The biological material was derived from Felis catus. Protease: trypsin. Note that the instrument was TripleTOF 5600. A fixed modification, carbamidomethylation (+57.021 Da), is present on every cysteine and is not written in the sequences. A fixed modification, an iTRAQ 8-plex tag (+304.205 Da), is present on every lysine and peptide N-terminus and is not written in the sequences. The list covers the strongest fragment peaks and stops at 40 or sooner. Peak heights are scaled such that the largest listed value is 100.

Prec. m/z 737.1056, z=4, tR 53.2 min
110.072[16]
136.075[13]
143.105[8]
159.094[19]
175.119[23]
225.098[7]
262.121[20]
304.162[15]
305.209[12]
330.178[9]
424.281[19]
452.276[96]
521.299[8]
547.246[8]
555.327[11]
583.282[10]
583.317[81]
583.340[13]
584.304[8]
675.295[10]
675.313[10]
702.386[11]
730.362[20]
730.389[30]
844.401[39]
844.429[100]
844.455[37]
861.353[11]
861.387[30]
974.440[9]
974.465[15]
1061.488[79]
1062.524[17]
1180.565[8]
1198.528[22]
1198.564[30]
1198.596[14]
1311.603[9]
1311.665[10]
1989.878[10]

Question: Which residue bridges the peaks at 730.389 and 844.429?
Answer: Gap 114.040: asparagine (N), residue mass 114.043.

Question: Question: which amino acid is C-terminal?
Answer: It is arginine (R).

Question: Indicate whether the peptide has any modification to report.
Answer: The answer is no.

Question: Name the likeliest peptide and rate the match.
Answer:
* FMFNIADGGFTELHSLWQNEER - firm, 99%

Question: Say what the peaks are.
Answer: 110.072 is imm(H) | 159.094 is imm(W) | 175.119 is y1 | 225.098 is int(HS) | 262.121 is int(FN) | 304.162 is y2 | 424.281 is a1 | 452.276 is b1 | 547.246 is y4 | 555.327 is a2 | 583.317 is b2 | 675.313 is y5 | 702.386 is a3 | 730.389 is b3 | 844.429 is b4 | 861.387 is y6 | 974.465 is y7 | 1061.488 is y8 | 1180.565 is y9-H2O | 1198.564 is y9 | 1311.665 is y10

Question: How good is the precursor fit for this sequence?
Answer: Calc. m/z 737.1103, error -6.4 ppm.

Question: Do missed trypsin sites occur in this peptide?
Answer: None were missed.

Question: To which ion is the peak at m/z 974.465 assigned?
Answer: The identity of the m/z 974.465 peak is y7: the last 7 residues (LWQNEER), charge 1+.